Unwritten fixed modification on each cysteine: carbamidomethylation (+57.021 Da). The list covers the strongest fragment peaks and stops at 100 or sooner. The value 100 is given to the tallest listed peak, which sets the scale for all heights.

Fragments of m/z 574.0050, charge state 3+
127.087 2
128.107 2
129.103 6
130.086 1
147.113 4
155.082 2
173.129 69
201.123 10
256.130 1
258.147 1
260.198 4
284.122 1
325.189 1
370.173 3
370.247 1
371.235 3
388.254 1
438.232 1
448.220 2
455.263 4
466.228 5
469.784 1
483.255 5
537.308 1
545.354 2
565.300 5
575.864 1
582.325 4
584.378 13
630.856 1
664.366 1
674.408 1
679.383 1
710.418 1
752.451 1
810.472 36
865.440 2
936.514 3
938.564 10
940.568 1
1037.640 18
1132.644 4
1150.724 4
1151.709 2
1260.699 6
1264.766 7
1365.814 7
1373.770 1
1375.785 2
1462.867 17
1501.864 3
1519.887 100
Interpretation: SIGPTNIVKPEPVQLK [99%]
Modified residues: none | Elemental formula: C78H134N20O23 | Theoretical neutral mass: 1718.9931 Da | Share of listed intensity explained: 84% | Protein match: Uncharacterized protein LOC113507609 isoform X1 (LOC113507609, A0A7E5X1H3) | Taxon: Trichoplusia ni | Residues whose order the peaks leave open: S1-I2, P10-E11, P12-V13
Matched peaks: 147.113 y1; 260.198 y2; 388.254 y3; 584.378 y5; 810.472 y7; 938.564 y8; 469.784 y8(2+); 1037.640 y9; 1150.724 y10; 575.864 y10(2+); 1264.766 y11; 1365.814 y12; 1462.867 y13; 1519.887 y14; 201.123 b2; 258.147 b3; 129.103 y1-H2O; 130.086 y1-NH3; 370.247 y3-H2O; 674.408 y12-H2O(2+); 1501.864 y14-H2O; 438.232 b5-H2O; 173.129 a2; 127.087 internal GP-CO; 155.082 internal GP; 256.130 internal GPT; 325.189 internal PVQ; 370.173 internal GPTN; 664.366 internal PEPVQL

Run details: Organisms in this study: Spodoptera frugiperda and Trichoplusia ni. Experimental condition: strain: High Five; material: cells; extract: tryptic peptides, high pH reversed-phase prefractionated; method: MaxQuant Andromeda peak list, HCD FTMS. Protease for the digest: trypsin. Multiply charged fragments may be listed at their singly charged m/z, since the data were charge-deconvoluted.